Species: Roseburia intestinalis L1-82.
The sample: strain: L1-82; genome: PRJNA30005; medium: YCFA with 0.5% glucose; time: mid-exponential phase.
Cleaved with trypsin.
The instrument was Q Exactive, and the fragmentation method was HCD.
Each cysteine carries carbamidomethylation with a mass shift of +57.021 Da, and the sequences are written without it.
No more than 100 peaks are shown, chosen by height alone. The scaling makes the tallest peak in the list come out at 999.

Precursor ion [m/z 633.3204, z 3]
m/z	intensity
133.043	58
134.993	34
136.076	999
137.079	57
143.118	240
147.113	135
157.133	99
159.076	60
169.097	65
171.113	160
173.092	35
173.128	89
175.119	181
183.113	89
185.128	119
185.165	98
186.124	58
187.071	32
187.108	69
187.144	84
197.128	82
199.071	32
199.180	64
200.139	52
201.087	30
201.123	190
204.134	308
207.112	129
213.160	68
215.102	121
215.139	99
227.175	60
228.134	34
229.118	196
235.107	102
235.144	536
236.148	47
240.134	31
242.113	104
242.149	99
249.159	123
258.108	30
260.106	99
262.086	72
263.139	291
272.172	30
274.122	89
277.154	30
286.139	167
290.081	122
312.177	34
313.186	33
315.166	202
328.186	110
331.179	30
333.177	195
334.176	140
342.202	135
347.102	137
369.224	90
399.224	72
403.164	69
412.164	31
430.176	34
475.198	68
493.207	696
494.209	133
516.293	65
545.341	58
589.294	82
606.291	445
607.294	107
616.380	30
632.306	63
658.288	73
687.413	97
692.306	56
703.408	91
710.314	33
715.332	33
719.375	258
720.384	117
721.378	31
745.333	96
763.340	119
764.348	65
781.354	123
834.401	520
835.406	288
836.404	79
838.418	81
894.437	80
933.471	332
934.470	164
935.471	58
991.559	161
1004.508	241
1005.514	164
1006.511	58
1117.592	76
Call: VYASTMGALAVDLLCEGK
How sure: confident
Elemental formula: C82H136N20O27S2
Calculated monoisotopic mass: 1896.9325 Da
Explained intensity: 80%
Cleavages seen: 13 of 17
Protein match: ATP-dependent 6-phosphofructokinase (pfkA, C7G6D2)
Protein positions: 267-284
Taxon: Roseburia intestinalis
Measured neutral mass: 1896.939 Da
Residues whose order the peaks leave open: V1-Y2, S4-G7
Ion assignments: 133.043 [Imm-C(cam)] | 136.076 [Imm-Y] | 137.079 [Imm-Y isotope] | 143.118 [AV-CO internal] | 147.113 [y1] | 157.133 [AL-CO internal] | 159.076 [AS internal] | 171.113 [AV internal] | 185.128 [AL internal] | 186.124 [y2-H2O] | 187.071 [EG internal] | 187.108 [y2-NH3] | 199.180 [LL-CO internal] | 201.123 [DL-CO internal] | 204.134 [y2] | 207.112 [YA-CO internal] | 215.102 [VD internal] | 227.175 [LL internal] | 229.118 [DL internal] | 235.107 [YA internal] | 235.144 [a2] | 236.148 [a2 isotope] | 242.149 [GAL internal] | 260.106 [MGA internal] | 262.086 [CE-CO internal] | 263.139 [b2] | 274.122 [LC internal] | 286.139 [AVD internal] | 290.081 [CE internal] | 313.186 [GALA internal] | 315.166 [y3-H2O] | 328.186 [VDL internal] | 333.177 [y3] | 334.176 [b3] | 342.202 [DLL internal] | 347.102 [CEG internal] | 399.224 [LAVD internal] | 403.164 [LCE internal] | 475.198 [y4-H2O] | 493.207 [y4] | 494.209 [y4 isotope] | 606.291 [y5] | 607.294 [y5 isotope] | 692.306 [b7-H2O] | 710.314 [b7] | 719.375 [y6] | 720.384 [y6 isotope] | 763.340 [b8-H2O] | 764.348 [b8-H2O isotope] | 781.354 [b8] | 834.401 [y7] | 835.406 [y7 isotope] | 836.404 [y7 2nd isotope] | 894.437 [b9] | 933.471 [y8] | 934.470 [y8 isotope] | 935.471 [y8 2nd isotope] | 1004.508 [y9] | 1005.514 [y9 isotope] | 1006.511 [y9 2nd isotope] | 1117.592 [y10]